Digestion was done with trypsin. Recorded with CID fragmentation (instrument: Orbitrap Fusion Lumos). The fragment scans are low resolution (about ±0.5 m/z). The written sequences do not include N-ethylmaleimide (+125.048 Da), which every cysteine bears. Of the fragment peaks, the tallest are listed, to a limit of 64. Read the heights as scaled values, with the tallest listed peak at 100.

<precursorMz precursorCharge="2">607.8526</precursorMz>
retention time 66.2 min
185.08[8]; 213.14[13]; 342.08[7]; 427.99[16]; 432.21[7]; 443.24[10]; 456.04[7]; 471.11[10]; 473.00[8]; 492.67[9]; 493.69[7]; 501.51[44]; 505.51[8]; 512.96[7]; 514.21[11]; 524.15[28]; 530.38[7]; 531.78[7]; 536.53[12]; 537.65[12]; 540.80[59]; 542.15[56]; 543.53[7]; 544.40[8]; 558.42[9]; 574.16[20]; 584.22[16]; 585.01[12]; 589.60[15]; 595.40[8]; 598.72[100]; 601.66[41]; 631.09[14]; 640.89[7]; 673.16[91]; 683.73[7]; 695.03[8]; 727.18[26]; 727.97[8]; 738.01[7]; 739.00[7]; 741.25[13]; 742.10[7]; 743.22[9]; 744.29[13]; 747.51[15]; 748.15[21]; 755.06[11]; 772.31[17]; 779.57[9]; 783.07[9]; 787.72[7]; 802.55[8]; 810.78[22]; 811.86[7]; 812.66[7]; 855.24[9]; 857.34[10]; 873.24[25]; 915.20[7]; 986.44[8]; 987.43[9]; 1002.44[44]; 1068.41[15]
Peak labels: a(2) at 185.08; b(2) at 213.14; b(3) at 342.08; b(4) at 443.24; y(9)^2 at 501.51; a(5) at 514.21; b(5)-H2O at 524.15; b(5) at 542.15; y(10)^2 at 558.42; y(5) at 574.16; parent-H2O^2 at 598.72; y(6) at 673.16; y(7) at 772.31; y(8) at 873.24; y(9) at 1002.44; b(10) at 1068.41
Putative peptide: VLETVVNALEK
Confidence: confident, 99%
Not ruled out: nothing close
Modifications: none | Molecular formula: C54H95N13O18 | Calculated mass: 1213.6918 Da | Mass error: -1.0 ppm | Explained intensity: 47% | Cleavages seen: 7 of 10 | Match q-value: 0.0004 | Measured neutral mass: 1213.691 Da